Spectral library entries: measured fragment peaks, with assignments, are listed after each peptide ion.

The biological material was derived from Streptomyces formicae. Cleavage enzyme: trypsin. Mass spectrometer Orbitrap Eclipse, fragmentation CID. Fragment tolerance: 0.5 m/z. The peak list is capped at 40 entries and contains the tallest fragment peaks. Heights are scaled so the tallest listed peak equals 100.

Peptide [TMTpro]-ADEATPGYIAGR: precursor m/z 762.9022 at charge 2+
348.3;7[a1] 376.3;14[b1] 416.3;7[y4] 491.3;67[b2] 620.3;33[b3]
691.4;22[b4] 716.4;8[y7-NH3] 733.4;50[y7] 734.2;8[y7 M+1] 740.9;28
741.3;6 753.9;26[precursor-H2O²⁺] 754.3;18 774.3;11[b5-H2O] 792.4;29[b5]
792.7;6 834.5;11[y8] 905.5;34[y9] 1034.5;100[y10] 1035.6;20[y10 M+1]
1109.5;20[b8] 1149.5;58[y11] 1150.6;6[y11 M+1] 1220.7;7 1222.6;14[b9]
1292.6;6 1295.6;11 1349.6;7 1350.5;14[b11] 1350.8;9
1351.7;8 1363.5;17 1364.7;45 1365.6;18 1366.8;51
1367.7;70 1368.6;71 1369.7;78 1370.6;61 1371.1;12
Estimated probability: 99%

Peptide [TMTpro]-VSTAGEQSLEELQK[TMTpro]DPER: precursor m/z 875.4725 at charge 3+
401.2;35[y3] 402.2;8[y3 M+1] 404.3;6[b1] 595.8;2 660.3;4
663.4;4[b4] 849.4;5[b6] 1055.1;3[b14²⁺] 1055.6;4 1064.6;3[b8]
1067.8;4[y16²⁺] 1104.1;5 1111.1;6[y17²⁺] 1111.6;20 1112.0;9
1112.5;35 1113.1;100[b15²⁺] 1113.6;28 1114.0;4 1161.1;3[b16²⁺]
1161.5;2 1189.6;3[y7] 1197.1;3 1198.1;3 1198.6;6
1225.6;6 1226.1;9[b17²⁺] 1226.6;6 1227.1;4 1232.6;12
1233.1;21 1233.6;15 1234.1;17 1234.6;50 1235.1;38
1235.6;33 1236.1;26 1236.6;9 1248.6;4 1436.7;2
Estimated probability: 99%

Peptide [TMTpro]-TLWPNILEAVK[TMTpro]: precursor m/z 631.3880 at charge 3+
314.2;2 388.3;3 432.4;2[y5²⁺] 450.4;2 451.4;80[y1]
452.3;19[y1 M+1] 458.7;2 501.3;3[b2-H2O] 501.8;2 515.3;16[b6²⁺]
515.9;18 550.4;31[y2] 551.4;11[y2 M+1] 567.3;6 568.3;3
571.9;13[b7²⁺] 572.4;17 573.0;2 575.8;2 580.4;3
594.4;2 610.2;3 621.5;11[y3] 622.5;6[y3 M+1] 636.3;6[b8²⁺]
636.9;11 637.5;2 638.3;2 671.8;27[b9²⁺] 672.5;82
705.4;12[b3] 706.4;6[b3 M+1] 721.4;25[b10²⁺] 722.0;100 750.5;8[y4]
751.5;4[y4 M+1] 863.6;2[y5] 916.5;3[b5] 1029.6;6[b6] 1030.6;5
Estimated probability: 99%

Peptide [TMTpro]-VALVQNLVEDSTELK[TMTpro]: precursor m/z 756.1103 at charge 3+
404.2;5[b1] 451.3;81[y1] 452.3;10[y1 M+1] 465.3;6 521.8;24[b7²⁺]
563.4;7[y7²⁺] 564.4;92[y2] 565.4;14[y2 M+1] 571.3;26[b8²⁺] 571.9;9
588.4;6[b3] 635.8;7[b9²⁺] 687.4;9[b4] 693.5;40[y3 or b10²⁺] 694.5;5
703.4;17 703.9;10 736.9;22[b11²⁺] 737.4;12 738.3;19
744.3;45 769.4;16 769.9;13 778.4;23[b12-H2O²⁺] 778.9;15
794.5;10[y4] 817.4;6 842.4;4 843.0;100[b13-H2O²⁺] 843.5;73
851.9;18[b13²⁺] 852.4;12 899.6;6[b14-H2O²⁺] 908.4;40[b14²⁺] 909.0;41
996.5;5[y6] 1042.7;10[b7] 1125.5;7[y7] 1141.8;13[b8] 1142.7;4[b8 M+1]
Estimated probability: 99%